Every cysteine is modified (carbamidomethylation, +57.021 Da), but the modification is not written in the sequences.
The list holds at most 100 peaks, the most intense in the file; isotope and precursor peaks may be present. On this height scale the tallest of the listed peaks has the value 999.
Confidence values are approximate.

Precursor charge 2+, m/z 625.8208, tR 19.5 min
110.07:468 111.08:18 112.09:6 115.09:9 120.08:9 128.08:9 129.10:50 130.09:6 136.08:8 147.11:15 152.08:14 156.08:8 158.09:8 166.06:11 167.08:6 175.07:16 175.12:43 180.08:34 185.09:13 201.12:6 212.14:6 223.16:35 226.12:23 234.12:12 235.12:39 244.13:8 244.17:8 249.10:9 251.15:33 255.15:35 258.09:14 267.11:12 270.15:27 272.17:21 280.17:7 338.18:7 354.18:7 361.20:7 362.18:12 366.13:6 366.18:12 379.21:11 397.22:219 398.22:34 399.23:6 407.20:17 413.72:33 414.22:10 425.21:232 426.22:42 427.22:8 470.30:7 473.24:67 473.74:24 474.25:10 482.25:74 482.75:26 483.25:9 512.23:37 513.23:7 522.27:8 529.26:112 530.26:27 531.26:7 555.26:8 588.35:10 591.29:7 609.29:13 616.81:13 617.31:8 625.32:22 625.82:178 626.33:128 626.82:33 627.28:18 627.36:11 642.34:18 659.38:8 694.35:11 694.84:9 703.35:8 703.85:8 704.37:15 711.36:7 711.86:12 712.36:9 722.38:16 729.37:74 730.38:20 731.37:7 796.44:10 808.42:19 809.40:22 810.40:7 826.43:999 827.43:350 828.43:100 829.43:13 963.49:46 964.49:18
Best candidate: SSLHPSIPCPR
Certainty: 99%
Alternative assignments: n/a
Elemental formula: C53H87N17O16S; Calculated mass: 1249.6237 Da; Matched intensity: 86%; Bond coverage: 8 of 10; Source protein: Stimulator of interferon genes protein (STING1, Q86WV6); Protein's organism: Homo sapiens; Neutral mass: 1249.627 Da; Peptide ends: one end was not made by the enzyme
Marked peaks: y1 = 175.12, y2 = 272.17, y4 = 529.26, y5 = 642.34, y6 = 729.37, y7 = 826.43, y7(2+) = 413.72, y8 = 963.49, y8(2+) = 482.25, b2 = 175.07, b4 = 425.21, b5 = 522.27, b6 = 609.29, b7 = 722.38, y1-NH3 = 158.09, y2-NH3 = 255.15, y4-NH3 = 512.23, y6-H2O = 711.36, y7-H2O = 808.42, y7-NH3 = 809.40, y8-H2O(2+) = 473.24, b3-H2O = 270.15, b4-H2O = 407.20, b6-H2O = 591.29, b7-H2O = 704.37, a4 = 397.22, precursor-H2O(2+) = 616.81, precursor-NH3(2+) = 617.31, precursor(2+) = 625.82, int(PS-H2O) = 167.08, int(PS) = 185.09, int(SL) = 201.12, int(LH-CO) = 223.16, int(HP) = 235.12, int(LH) = 251.15, int(PC) = 258.09, int(SLH) = 338.18, int(PSIPC) = 555.26, H immonium = 110.07, R-NH3 immonium = 112.09, H immonium iso1 = 111.08, a4 iso1 = 398.22, a4 iso2 = 399.23, y7(2+) iso1 = 414.22, b4 iso1 = 426.22, b4 iso2 = 427.22, y8-H2O(2+) iso1 = 473.74, y8-H2O(2+) iso2 = 474.25, y8(2+) iso1 = 482.75, y8(2+) iso2 = 483.25, y4-NH3 iso1 = 513.23, y4 iso1 = 530.26, y4 iso2 = 531.26, y6 iso1 = 730.38, y6 iso2 = 731.37, y7-NH3 iso1 = 810.40, y7 iso1 = 827.43, y7 iso2 = 828.43, y7 iso3 = 829.43, y8 iso1 = 964.49

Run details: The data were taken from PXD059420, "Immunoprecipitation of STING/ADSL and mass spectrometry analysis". The sample material stems from Homo sapiens. Sample details: strain: BT-549; material: cells; genotype: Flag-STING expression; treatment: anti-Flag immunoprecipitation. Enzyme: trypsin. Run on LTQ Orbitrap Elite, fragmented with HCD.